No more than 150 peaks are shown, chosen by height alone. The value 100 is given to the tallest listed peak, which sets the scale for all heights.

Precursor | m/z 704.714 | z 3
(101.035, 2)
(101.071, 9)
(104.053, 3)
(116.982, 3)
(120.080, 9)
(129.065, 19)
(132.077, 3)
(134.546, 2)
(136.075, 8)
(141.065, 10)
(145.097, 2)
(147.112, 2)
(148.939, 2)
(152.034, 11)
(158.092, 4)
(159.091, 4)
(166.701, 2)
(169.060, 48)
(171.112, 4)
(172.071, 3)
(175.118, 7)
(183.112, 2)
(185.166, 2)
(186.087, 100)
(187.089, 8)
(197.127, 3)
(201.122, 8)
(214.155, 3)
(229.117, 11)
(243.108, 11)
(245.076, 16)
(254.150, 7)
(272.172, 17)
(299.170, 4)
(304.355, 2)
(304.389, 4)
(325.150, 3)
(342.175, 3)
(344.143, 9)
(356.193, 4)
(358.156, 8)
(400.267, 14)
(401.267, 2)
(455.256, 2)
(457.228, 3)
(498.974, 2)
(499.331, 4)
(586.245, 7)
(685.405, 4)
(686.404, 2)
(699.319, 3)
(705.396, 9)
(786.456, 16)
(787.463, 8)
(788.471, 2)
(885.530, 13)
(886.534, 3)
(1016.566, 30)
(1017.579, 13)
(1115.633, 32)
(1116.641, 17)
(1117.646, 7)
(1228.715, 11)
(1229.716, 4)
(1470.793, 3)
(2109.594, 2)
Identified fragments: 101.071 Q immonium; 104.053 M immonium; 158.092 a2; 159.091 W immonium; 169.060 b2-NH3; 175.118 y1; 183.112 internal VT-H2O; 186.087 b2; 187.089 b2 iso1; 201.122 internal VT; 229.117 internal ID; 243.108 internal NQ; 245.076 internal DE; 272.172 y2; 299.170 b3; 342.175 internal VNQ; 344.143 internal DEV; 356.193 internal NQI; 358.156 internal IDE; 400.267 y3; 401.267 y3 iso1; 455.256 internal VNQI; 457.228 internal IDEV; 499.331 y4; 685.405 y5; 686.404 y5 iso1; 786.456 y6; 787.463 y6 iso1; 788.471 y6 iso2; 885.530 y7; 886.534 y7 iso1; 1016.566 y8; 1115.633 y9; 1116.641 y9 iso1; 1117.646 y9 iso2; 1228.715 y10; 1229.716 y10 iso1; 1470.793 y12
Assignment: GQIDEVNQIVMVTWVKPR, 99%
Modified residues: none
Share of listed intensity explained: 77%
Backbone bonds with an ion: 13 of 17
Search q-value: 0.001
Neutral mass: 2111.120 Da
Residues the ladder does not order: G1-Q2, D4-V6, N7-Q8

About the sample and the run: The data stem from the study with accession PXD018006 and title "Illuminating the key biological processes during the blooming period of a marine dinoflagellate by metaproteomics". Source species: Prorocentrum donghaiense. Conditions of this sample: material: cells (field phytoplankton); setting: coastal sea, dinoflagellate bloom area; extract: tryptic peptides, high-pH reversed-phase fraction. The peptides come from proteins digested with trypsin. Acquisition: HCD on Q Exactive HF.